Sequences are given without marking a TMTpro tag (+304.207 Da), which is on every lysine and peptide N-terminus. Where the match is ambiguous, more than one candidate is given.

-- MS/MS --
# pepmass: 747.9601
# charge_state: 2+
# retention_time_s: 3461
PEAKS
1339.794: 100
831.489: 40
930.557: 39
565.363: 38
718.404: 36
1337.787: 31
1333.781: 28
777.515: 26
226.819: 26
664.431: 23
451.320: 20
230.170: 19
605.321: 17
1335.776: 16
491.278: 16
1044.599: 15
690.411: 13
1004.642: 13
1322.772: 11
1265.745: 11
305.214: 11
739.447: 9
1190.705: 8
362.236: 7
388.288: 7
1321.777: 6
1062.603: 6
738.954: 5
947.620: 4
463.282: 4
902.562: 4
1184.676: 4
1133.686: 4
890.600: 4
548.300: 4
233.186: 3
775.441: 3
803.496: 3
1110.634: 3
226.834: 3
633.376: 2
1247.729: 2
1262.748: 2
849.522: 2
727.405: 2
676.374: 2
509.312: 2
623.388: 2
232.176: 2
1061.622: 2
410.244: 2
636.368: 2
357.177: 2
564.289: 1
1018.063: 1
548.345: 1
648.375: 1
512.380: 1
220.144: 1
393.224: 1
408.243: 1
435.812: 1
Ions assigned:
451.320 y1 +K
565.363 y2 +N
664.431 y3 +V
777.515 y4 +L
890.600 y5 +I
947.620 y6 +G
1004.642 y7 +G
1133.686 y8 +E
362.236 b1 +G
491.278 b2 +E
548.300 b3 +G
605.321 b4 +G
718.404 b5 +I
831.489 b6 +L
930.557 b7 +V
1044.599 b8 +N
463.282 a2
690.411 a5
803.496 a6
902.562 a7
738.954 precursor-H2O^2+
739.447 precursor-NH3^2+
357.177 internal EGGI
305.214 whole tag
Potential peptides:
1) GEGGILVNK | 0.99
Theoretical neutral mass: 1493.9063 Da
Precursor error: -0.4 ppm
Intensity explained: 53%
Backbone bonds with an ion: 8 of 8
Observed mass: 1493.906 Da
Stretches of unproven order: none

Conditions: Digested with trypsin. Instrument: Orbitrap Fusion Lumos.